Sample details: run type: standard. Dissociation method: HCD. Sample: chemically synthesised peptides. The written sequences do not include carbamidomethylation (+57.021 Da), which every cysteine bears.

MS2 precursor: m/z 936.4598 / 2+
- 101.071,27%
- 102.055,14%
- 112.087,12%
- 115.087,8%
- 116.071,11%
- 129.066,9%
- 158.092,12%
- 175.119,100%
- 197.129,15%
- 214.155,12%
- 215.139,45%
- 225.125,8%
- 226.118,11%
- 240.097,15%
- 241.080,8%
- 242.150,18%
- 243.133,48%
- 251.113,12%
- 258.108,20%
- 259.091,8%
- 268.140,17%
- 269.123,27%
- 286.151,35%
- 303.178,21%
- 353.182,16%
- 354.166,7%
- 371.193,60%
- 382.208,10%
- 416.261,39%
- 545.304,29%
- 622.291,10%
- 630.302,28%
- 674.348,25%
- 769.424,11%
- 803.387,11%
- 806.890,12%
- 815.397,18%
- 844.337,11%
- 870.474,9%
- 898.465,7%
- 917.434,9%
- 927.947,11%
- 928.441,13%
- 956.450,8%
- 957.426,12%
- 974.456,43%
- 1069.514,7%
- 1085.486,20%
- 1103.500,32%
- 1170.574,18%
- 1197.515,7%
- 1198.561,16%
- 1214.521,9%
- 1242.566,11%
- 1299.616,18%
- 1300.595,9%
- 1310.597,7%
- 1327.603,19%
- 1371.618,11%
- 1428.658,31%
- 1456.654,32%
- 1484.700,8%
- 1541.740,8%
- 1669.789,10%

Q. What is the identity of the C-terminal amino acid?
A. The residue is arginine (R).

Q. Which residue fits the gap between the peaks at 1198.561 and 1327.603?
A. Measured gap 129.042 versus residue mass 129.043: a match to glutamate (E).

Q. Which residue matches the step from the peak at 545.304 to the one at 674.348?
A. The peaks are 129.044 apart, matching glutamate (E) with residue mass 129.043.

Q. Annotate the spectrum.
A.
175.119	y(1)
303.178	y(2)
416.261	y(3)
545.304	y(4)
674.348	y(5)
803.387	y(6)
917.434	y(7)
974.456	y(8)
1103.500	y(9)
630.302	y(10)(2+)
815.397	y(13)(2+)
243.133	b(2)
371.193	b(3)
769.424	b(6)
898.465	b(7)
1069.514	b(9)
1198.561	b(10)
1327.603	b(11)
1456.654	b(12)
158.092	y(1)-NH3
286.151	y(2)-NH3
956.450	y(8)-H2O
957.426	y(8)-NH3
1085.486	y(9)-H2O
1242.566	y(10)-NH3
1371.618	y(11)-NH3
1484.700	y(12)-NH3
806.890	y(13)-NH3(2+)
225.125	b(2)-H2O
353.182	b(3)-H2O
354.166	b(3)-NH3
1310.597	b(11)-NH3
215.139	a(2)
870.474	a(7)
1170.574	a(10)
1299.616	a(11)
1428.658	a(12)
927.947	parent-NH3(2+)
214.155	internal QL-CO
240.097	internal EQ-H2O
241.080	internal EE-H2O
242.150	internal QL
258.108	internal EQ
259.091	internal EE
101.071	immonium Q
102.055	immonium E
112.087	immonium R-NH3
928.441	parent-NH3(2+) 13C

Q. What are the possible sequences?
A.
* IEQLEREGNEEEIQR | confident, 99%

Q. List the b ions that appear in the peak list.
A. b2, b3, b6, b7, b9, b10, b11 and b12.

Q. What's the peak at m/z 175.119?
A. m/z 175.119 is due to y(1), that is, the last residue (R), charge 1+.

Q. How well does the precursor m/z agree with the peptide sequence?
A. The calculated m/z comes out at 936.4583, for an error of +1.6 ppm.